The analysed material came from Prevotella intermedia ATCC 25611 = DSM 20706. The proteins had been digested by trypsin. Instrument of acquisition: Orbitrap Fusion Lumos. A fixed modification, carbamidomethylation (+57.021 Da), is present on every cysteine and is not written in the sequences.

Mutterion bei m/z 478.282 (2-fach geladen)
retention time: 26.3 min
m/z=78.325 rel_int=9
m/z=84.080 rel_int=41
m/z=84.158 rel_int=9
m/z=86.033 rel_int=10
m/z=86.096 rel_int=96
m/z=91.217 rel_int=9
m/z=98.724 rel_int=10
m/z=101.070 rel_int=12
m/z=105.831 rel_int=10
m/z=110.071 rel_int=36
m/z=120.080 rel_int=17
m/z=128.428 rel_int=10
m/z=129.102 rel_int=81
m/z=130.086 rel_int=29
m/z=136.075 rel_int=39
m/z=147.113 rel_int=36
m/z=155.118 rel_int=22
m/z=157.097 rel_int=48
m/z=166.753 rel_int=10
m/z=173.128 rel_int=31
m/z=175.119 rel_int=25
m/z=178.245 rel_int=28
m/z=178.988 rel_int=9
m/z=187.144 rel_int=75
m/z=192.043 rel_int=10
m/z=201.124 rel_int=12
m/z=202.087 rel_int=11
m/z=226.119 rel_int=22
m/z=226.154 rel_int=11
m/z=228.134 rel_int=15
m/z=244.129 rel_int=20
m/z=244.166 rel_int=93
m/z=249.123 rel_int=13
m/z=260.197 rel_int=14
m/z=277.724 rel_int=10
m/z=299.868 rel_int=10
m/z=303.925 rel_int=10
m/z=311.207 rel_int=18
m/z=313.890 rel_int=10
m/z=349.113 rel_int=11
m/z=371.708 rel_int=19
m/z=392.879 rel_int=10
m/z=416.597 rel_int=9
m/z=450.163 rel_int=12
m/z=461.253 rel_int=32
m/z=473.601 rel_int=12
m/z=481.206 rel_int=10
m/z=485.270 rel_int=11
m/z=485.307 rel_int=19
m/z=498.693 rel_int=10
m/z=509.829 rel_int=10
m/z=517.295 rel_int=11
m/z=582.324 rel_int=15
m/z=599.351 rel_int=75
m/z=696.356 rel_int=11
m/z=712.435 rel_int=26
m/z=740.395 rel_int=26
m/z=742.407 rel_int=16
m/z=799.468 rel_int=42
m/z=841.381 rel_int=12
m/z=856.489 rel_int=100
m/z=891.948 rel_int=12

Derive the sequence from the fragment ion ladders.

In neutral form, the 2+ precursor at m/z 478.282 has a mass of 954.549 Da.

y ions in order from the C-terminus, measured from water plus a proton (19.018):
y1 147.113: +128.095 = K
y2 244.166: +97.053 = P
y4 485.307: +241.141 = a gap that could be L/I + Q
y5 599.351: +114.044 = N
y6 712.435: +113.084 = L/I
y7 799.468: +87.033 = S
y8 856.489: +57.021 = G
Delta mass, final y ion to intact peptide (MH+): 99.07 = V

Here is the b series, read from the N-terminus and starting from a proton (1.007):
b? 157.097: +156.090 = a gap that could be R, or G + V
b? 244.129: +87.032 = S

Reading, N- to C-terminus: VGSLN[gap 241.141]PK (unresolved stretches are given as masses). Mass does not tell L from I, so L stands for either.

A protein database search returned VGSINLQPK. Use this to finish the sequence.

241.141: LQ, 241.143 by calculation
Its calculated mass is 954.550 Da, and the precursor gives 954.549.

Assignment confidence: 0.99
What each peak is: 147.113 [y1] | 244.166 [y2] | 485.307 [y4] | 599.351 [y5] | 712.435 [y6] | 799.468 [y7] | 856.489 [y8] | 157.097 [b2] | 244.129 [b3] | 130.086 [y1-NH3] | 226.154 [y2-H2O] | 582.324 [y5-NH3] | 226.119 [b3-H2O] | 129.102 [a2] | 173.128 [int. SI-CO] | 201.124 [int. SI] | 228.134 [int. IN] | 84.080 [imm(K-NH3)] | 86.096 [imm(L/I)] | 101.070 [imm(Q)]